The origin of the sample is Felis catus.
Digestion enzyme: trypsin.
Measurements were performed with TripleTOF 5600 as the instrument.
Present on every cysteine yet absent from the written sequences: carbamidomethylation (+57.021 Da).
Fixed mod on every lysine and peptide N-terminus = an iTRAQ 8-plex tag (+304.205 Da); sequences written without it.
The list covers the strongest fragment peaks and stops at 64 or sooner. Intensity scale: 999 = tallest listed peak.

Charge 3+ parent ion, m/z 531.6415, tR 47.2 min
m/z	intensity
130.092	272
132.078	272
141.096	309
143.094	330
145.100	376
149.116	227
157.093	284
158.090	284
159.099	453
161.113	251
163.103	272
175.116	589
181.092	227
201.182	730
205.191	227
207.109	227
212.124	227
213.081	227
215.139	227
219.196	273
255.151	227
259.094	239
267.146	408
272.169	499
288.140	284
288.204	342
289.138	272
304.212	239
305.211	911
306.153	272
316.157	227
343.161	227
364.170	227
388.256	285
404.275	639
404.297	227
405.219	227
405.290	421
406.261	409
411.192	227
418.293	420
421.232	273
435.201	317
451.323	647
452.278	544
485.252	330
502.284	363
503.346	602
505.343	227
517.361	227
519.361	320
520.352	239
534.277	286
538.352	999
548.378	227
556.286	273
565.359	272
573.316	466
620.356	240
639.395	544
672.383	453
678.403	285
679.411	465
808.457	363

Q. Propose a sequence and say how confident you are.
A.
1. FLNEIVAPVMR	0.99

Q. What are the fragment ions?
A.
m/z 175.116: y1+
m/z 502.284: y4+
m/z 573.316: y5+
m/z 672.383: y6+
m/z 452.278: b1+
m/z 565.359: b2+
m/z 679.411: b3+
m/z 808.457: b4+
m/z 158.090: y1-NH3+
m/z 289.138: y2-NH3+
m/z 485.252: y4-NH3+
m/z 556.286: y5-NH3+
m/z 305.211: tag ion

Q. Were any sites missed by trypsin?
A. Zero.